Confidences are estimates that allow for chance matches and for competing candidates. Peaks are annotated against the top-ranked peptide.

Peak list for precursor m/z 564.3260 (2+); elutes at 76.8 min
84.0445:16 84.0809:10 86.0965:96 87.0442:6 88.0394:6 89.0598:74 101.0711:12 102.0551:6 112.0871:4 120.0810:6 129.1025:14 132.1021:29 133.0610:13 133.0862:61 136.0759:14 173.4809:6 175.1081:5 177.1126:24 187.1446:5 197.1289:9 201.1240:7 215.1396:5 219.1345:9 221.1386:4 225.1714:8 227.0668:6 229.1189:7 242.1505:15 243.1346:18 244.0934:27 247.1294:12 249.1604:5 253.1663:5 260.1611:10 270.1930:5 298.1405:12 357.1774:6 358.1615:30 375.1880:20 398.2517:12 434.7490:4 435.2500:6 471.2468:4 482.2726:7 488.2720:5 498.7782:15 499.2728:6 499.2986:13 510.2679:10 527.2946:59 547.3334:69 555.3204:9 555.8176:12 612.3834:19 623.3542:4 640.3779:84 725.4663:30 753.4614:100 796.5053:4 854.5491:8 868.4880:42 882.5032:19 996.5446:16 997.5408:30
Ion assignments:
  753.4614 b(6)+
  86.0965 imm(L/I)
  640.3779 b(5)+
  527.2946 b(4)+
  868.4880 b(7)+
  358.1615 y(3)-NH3+
  725.4663 a(6)+
  132.1021 y(1)+
  244.0934 int. DQ
  375.1880 y(3)+
  612.3834 a(5)+
  243.1346 y(2)-NH3+
  996.5446 b(8)+
  84.0445 imm(E-H2O)
  242.1505 y(2)-H2O+
  498.7782 b(8)++
  499.2986 a(4)+
  555.8176 parent-NH3++
  101.0711 imm(Q)
  398.2517 b(3)+
  510.2679 b(4)-NH3+
  260.1611 y(2)+
  555.3204 parent-H2O++
  229.1189 int. ID
  201.1240 int. ID-CO
  88.0394 imm(D)
  357.1774 y(3)-H2O+
  102.0551 imm(E)
  488.2720 y(4)+
  253.1663 b(2)-NH3+
  270.1930 b(2)+
  434.7490 b(7)++
  112.0871 imm(R-NH3)
  623.3542 b(5)-NH3+
  471.2468 y(4)-NH3+
Assignment: RLQELIDQL
Est. probability: 0.99
PTMs: none
Theoretical neutral mass: 1126.6346 Da
Protein: N-terminal EF-hand calcium-binding protein 3 (NECAB3, Q96P71)
Location: 230-238

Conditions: The sample material stems from Homo sapiens. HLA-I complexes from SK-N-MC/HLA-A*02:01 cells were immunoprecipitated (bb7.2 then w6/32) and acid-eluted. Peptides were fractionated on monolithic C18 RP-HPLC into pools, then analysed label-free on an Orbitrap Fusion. Conditions of this sample: run type: fraction series; strain: SK-N-MC expressing HLA-A*02:01; material: cells; health: Ewing sarcoma; treatment: interferon gamma; dose: 100 IU/mL; time: 24 h; extract: HLA class I peptides (bb7.2 immunoprecipitation); fraction: 6. Digestion: none; peptides measured without protease treatment. Recorded with HCD fragmentation (instrument: Orbitrap Fusion).